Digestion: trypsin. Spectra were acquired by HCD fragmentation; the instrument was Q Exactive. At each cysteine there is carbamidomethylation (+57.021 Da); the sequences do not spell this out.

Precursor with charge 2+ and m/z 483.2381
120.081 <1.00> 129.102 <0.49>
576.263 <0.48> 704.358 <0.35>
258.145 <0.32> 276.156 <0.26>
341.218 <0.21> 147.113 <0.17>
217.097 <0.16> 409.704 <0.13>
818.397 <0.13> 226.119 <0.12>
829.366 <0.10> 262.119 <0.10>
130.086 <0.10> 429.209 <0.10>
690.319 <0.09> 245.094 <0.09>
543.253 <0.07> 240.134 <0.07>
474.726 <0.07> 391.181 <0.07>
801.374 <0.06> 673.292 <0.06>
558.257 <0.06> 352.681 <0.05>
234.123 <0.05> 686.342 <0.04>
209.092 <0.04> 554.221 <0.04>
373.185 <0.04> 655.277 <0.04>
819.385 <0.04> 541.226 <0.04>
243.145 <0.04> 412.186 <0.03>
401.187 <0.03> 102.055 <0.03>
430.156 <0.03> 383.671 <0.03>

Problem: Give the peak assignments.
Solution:
ion	m/z
y1	147.113
y2	276.156
y3	391.181
y5	576.263
y6	704.358
y6++	352.681
y7	818.397
y7++	409.704
b2	262.119
b6	690.319
y1-H2O	129.102
y1-NH3	130.086
y2-H2O	258.145
y6-H2O	686.342
y7-NH3	801.374
b2-NH3	245.094
b3-NH3	373.185
b6-NH3	673.292
a2	234.123
prec-NH3++	474.726
int(NK)	243.145
int(KGQD)	429.209
int(GQDE)	430.156
immonium E	102.055
immonium F	120.081

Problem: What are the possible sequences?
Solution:
1. FNKGQDEK	firm